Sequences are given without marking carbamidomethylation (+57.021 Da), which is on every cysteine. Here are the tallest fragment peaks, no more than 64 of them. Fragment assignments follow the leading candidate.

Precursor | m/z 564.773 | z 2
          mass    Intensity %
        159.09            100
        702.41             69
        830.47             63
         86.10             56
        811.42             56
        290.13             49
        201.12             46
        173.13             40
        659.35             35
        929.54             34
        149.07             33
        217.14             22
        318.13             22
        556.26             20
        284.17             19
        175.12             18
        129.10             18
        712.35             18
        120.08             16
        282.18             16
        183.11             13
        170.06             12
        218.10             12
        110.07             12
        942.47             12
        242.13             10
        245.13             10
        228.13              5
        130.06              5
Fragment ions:
- y_2, 284.17
- y_5, 712.35
- y_6, 811.42
- b_2, 318.13
- y_1-H2O, 129.10
- a_2, 290.13
- p-NH3++, 556.26
- imm(H), 110.07
- imm(W), 159.09
Putative peptide: WMVNWQHK, probability 0.99
Modified residues: none | Elemental formula: C53H73N15O11S | Calculated monoisotopic mass: 1127.5335 Da | Share of listed intensity explained: 37% | Backbone bonds with an ion: 3 of 7 | Protein: LPS-assembly protein LptD (lptD, A5VXJ8) | Protein positions: 398-405 | Taxon: Pseudomonas putida | Precursor neutral mass: 1127.531 Da | Residues whose order the peaks leave open: W1-M2, N4-Q6, H7-K8

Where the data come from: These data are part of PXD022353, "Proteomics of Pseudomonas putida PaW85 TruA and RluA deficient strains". The analysed material came from Pseudomonas putida KT2440. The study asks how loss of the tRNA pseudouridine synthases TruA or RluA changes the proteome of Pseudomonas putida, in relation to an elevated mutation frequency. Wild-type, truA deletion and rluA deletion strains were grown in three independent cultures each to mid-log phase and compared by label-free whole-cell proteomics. Sample conditions: strain: PaW85 (KT2440 isogenic); material: whole cells; genotype: truA deletion; medium: M9 glucose + casamino acids; time: mid-log phase. The protein sample was treated with trypsin for digestion. Tandem mass spectra were obtained on LTQ Orbitrap XL.